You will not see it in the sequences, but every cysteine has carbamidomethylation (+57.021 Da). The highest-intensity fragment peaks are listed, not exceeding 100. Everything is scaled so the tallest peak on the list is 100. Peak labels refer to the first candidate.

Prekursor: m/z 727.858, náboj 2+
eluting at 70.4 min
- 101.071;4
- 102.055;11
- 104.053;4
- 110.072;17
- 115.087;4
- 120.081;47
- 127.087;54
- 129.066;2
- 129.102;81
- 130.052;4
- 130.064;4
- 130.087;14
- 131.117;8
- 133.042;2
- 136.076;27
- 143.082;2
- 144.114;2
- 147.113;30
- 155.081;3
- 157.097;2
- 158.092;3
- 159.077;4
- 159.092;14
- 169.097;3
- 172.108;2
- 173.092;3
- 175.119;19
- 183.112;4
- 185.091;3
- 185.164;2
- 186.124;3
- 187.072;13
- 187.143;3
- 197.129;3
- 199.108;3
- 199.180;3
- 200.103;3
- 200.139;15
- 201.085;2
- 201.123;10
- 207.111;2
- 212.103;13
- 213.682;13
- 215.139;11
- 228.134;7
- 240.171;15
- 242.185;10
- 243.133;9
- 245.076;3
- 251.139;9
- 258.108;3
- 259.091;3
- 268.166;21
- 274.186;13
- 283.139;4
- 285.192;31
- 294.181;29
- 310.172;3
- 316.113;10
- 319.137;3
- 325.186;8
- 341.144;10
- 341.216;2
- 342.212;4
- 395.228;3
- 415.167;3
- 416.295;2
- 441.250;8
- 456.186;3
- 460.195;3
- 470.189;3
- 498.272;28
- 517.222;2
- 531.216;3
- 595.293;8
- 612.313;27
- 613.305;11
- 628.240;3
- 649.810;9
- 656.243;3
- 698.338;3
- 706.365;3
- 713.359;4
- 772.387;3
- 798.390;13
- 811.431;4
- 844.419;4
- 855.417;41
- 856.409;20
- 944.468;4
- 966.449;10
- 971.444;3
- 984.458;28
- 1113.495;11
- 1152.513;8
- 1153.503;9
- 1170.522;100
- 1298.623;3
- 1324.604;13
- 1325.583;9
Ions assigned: 1170.52 [y10], 129.10 [y1-H2O], 120.08 [F immonium], 855.42 [y7], 285.19 [b2], 147.11 [y1], 294.18 [y2], 498.27 [y4], 984.46 [y8], 612.31 [y5], 268.17 [b2-NH3], 130.09 [y1-NH3], 159.09 [W immonium], 187.07 [GE internal], 1324.60 [y11-NH3], 798.39 [y6], 1113.50 [y9], 102.06 [E immonium], 966.45 [y8-H2O], 316.11 [GEE internal], 1153.50 [y10-NH3], 1152.51 [y10-H2O], 595.29 [y5-NH3], 441.25 [y3], 325.19 [b3-NH3], 159.08 [GE-CO internal], 342.21 [b3], 259.09 [EE internal]
Proposed sequence: IK(carb)GEEGWNGFFK
P(correct): 55%
Next best: (carb)-IKGEEGWNGFFK 35%
Too few site-determining ions to place the modification firmly.

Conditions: Species: Dreissena polymorpha. Digest: trypsin. Spectra from Q Exactive.